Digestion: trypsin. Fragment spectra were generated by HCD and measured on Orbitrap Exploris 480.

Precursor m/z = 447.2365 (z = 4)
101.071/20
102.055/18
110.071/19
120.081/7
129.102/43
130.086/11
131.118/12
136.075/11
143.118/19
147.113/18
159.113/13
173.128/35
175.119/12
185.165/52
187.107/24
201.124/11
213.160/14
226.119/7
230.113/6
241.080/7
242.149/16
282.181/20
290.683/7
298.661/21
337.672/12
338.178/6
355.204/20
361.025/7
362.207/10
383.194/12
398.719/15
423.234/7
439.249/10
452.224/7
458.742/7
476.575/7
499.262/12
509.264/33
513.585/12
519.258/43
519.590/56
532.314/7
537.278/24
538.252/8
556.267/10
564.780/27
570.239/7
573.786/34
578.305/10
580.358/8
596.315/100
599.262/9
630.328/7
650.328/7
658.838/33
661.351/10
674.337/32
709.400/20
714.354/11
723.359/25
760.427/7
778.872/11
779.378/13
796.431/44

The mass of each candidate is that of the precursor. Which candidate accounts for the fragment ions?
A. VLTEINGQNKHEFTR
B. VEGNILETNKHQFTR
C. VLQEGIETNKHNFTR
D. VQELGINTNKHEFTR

C; VLQEGIETNKHNFTR. Count the b and y ions that match: 3 for A, 2 for B, 12 for C and 5 for D.

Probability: 99%
Annotation: 175.119: y1, 423.234: y3, 537.278: y4, 674.337: y5, 337.672: y5++, 458.742: y7++, 509.264: y8++, 573.786: y9++, 630.328: y10++, 658.838: y11++, 723.359: y12++, 213.160: b2, 564.780: y9-H2O++, 650.328: y11-NH3++, 714.354: y12-H2O++, 778.872: y13-NH3++, 185.165: a2, 101.071: Imm-Q, 102.055: Imm-E, 110.071: Imm-H, 120.081: Imm-F, 779.378: y13-NH3++ M+1